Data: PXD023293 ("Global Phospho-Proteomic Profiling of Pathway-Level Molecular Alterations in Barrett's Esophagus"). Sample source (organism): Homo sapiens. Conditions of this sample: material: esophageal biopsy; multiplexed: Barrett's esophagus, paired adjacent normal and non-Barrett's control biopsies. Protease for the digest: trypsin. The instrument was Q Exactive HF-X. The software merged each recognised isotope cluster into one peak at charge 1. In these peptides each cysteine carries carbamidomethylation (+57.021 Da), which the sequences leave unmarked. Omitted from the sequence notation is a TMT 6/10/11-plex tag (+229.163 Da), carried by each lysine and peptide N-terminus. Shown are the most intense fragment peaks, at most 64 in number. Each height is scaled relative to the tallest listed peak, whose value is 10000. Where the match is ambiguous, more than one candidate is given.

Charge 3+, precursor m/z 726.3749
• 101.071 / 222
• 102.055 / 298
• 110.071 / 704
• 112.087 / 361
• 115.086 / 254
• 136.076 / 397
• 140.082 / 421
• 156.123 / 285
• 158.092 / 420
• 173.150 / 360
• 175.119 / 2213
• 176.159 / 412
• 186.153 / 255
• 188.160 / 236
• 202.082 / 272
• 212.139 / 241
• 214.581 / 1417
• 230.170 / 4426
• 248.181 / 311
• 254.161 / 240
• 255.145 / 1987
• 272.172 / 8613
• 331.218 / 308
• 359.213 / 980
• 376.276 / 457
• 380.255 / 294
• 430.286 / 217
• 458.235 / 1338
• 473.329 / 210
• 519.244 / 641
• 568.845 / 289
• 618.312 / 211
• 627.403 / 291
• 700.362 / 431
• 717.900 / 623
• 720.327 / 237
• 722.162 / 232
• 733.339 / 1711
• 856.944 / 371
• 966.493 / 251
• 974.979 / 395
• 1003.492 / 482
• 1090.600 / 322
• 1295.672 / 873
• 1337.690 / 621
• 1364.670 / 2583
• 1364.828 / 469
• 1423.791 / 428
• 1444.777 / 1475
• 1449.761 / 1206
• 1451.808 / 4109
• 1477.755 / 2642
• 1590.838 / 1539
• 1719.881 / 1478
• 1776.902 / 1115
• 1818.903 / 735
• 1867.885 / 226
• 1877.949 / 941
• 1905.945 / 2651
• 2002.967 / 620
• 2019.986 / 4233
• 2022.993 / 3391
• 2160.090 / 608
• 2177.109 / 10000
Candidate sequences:
#1 ECVDKCNLLEGEPR (prob. 99%)
Chemical formula: C85[13C]8H155N23[15N]2O30S2 | Theoretical neutral mass: 2176.1022 Da | Mass error: +0.3 ppm | Explained intensity: 66%
Peaks accounted for:
102.06: imm(E)
112.09: imm(R-NH3)
158.09: y1-NH3
175.12: y1
230.17: cleaved tag
254.16: y2-H2O
255.15: y2-NH3
272.17: y2
331.22: a1
359.21: b1
458.24: y4
519.24: b2
618.31: b3
700.36: y6
733.34: b4
1090.60: b5
1364.67: b7
1444.78: y10
1449.76: a8
1477.76: b8
1590.84: b9
1719.88: b10
1776.90: b11
1818.90: y13
1877.95: a12
1905.95: b12
2177.11: precursor